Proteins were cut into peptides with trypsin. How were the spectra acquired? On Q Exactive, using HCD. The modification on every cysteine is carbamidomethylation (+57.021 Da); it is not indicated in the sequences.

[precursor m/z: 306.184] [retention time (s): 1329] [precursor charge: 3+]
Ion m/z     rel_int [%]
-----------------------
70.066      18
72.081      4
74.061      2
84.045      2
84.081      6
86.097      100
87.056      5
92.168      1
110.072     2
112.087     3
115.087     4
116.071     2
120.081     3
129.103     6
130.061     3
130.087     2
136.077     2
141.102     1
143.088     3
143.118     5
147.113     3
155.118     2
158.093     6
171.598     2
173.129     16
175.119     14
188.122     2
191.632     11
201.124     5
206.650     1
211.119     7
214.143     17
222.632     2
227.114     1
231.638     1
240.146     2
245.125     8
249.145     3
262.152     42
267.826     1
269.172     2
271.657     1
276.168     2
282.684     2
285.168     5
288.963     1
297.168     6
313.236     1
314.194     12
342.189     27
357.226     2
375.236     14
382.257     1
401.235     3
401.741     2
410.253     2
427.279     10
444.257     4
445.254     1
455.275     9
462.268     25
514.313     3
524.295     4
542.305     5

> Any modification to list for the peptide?
The answer is no.

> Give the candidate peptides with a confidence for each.
#1 LRGQSVTR (highly likely, 90%)

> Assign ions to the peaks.
Imm-V at 72.081; Imm-T at 74.061; Imm-Q-NH3 at 84.045; Imm-L/I at 86.097; Imm-R-NH3 at 112.087; y1-NH3 at 158.093; int VT-CO at 173.129; y1 at 175.119; y3^2 at 188.122; int VT at 201.124; y4-H2O^2 at 222.632; y4^2 at 231.638; b5^2 at 271.657; y2 at 276.168; int RGQ at 342.189; y3-H2O at 357.226; y3 at 375.236; a4 at 427.279; y4-H2O at 444.257; b4 at 455.275; y4 at 462.268; a5 at 514.313; b5-H2O at 524.295; b5 at 542.305

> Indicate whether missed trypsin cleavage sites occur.
1 in total, after R2.

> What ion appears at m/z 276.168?
Ion: y2. m/z: 276.168. Corresponds to the last 2 residues (TR), charge 1+.

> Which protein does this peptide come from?
GTPase IMAP family member 3 (Gimap3, Q99MI6), residues 52 to 59; number of other genes with the same peptide: 1.